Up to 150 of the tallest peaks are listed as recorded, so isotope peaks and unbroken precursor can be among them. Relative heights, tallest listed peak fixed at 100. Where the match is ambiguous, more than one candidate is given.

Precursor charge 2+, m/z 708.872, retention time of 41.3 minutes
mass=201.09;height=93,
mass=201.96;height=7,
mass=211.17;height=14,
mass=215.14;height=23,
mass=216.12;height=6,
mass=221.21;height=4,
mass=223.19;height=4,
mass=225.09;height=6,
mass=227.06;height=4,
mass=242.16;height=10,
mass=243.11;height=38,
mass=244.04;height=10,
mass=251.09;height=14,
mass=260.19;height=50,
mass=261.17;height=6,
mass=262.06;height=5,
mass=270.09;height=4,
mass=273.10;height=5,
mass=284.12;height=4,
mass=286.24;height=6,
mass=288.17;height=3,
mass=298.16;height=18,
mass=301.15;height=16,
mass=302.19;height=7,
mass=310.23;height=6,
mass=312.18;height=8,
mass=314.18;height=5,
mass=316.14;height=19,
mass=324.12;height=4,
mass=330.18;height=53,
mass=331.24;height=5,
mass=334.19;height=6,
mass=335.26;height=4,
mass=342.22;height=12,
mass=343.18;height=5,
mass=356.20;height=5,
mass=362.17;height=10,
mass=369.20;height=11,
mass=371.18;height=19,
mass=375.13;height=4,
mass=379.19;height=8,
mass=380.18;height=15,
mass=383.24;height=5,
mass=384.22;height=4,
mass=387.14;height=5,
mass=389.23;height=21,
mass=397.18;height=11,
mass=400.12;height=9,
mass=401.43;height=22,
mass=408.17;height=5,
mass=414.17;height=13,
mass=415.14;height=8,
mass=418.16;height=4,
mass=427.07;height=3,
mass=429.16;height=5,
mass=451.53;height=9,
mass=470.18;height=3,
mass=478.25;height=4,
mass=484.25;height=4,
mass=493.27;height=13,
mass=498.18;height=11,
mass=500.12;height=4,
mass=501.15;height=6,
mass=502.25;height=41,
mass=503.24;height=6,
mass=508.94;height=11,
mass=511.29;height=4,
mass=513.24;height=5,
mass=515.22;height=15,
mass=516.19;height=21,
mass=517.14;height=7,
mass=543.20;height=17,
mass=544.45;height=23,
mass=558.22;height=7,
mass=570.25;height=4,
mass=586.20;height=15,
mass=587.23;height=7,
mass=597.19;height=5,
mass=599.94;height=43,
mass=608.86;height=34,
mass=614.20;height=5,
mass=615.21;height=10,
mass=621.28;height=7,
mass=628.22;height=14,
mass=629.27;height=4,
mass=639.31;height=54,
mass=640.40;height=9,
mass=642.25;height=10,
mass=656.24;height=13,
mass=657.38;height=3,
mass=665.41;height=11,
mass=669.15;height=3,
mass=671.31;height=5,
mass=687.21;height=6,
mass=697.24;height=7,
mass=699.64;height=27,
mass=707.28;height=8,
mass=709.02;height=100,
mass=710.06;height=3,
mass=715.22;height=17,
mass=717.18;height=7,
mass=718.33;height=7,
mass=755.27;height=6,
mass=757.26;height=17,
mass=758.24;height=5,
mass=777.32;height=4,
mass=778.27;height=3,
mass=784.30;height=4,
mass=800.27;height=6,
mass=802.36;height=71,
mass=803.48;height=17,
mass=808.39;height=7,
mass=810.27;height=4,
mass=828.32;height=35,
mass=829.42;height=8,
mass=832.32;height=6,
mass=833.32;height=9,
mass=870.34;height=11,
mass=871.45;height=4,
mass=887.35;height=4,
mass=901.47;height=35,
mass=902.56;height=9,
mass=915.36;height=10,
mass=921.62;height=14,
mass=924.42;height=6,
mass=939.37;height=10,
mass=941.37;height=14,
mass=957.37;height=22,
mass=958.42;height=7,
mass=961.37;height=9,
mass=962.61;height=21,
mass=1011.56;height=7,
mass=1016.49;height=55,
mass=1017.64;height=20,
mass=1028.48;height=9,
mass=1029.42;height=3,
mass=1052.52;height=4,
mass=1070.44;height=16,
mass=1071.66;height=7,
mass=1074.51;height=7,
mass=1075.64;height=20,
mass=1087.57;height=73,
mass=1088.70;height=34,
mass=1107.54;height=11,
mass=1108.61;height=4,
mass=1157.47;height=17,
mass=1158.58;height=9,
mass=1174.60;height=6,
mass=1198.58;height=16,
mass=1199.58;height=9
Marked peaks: 260.19 y2, 389.23 y3, 502.25 y4, 639.31 y5, 802.36 y6, 901.47 y7, 1016.49 y8, 508.94 y8^2+, 1087.57 y9, 544.45 y9^2+, 608.86 y10^2+, 665.41 y11^2+, 201.09 b2, 330.18 b3, 516.19 b5, 615.21 b6, 915.36 b8, 1028.48 b9, 1157.47 b10, 242.16 y2-H2O, 243.11 y2-NH3, 371.18 y3-H2O, 484.25 y4-H2O, 1198.58 y10-H2O, 312.18 b3-H2O, 383.24 b4-H2O, 498.18 b5-H2O, 597.19 b6-H2O, 887.35 a8, 503.24 y4 M+1, 517.14 b5 M+1, 640.40 y5 M+1, 803.48 y6 M+1, 902.56 y7 M+1, 1017.64 y8 M+1, 1029.42 b9 M+1, 1088.70 y9 M+1, 1158.58 b10 M+1
Likeliest peptide: SLEADVYHLELK (prob. 0.99)
Modified residues: none; Theoretical neutral mass: 1415.7296 Da; Protein match: Carbamoyl phosphate synthase pyrimidine-specific large chain (pyrAB, P25994); Measured neutral mass: 1415.729 Da

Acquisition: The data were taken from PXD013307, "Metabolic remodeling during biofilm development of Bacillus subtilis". Derived from Bacillus subtilis subsp. subtilis NCIB 3610 = ATCC 6051 = DSM 10. The enzyme used for digestion was trypsin. The experiment used HCD for fragmentation. Low-resolution MS/MS; allow 0.5 m/z on fragment masses.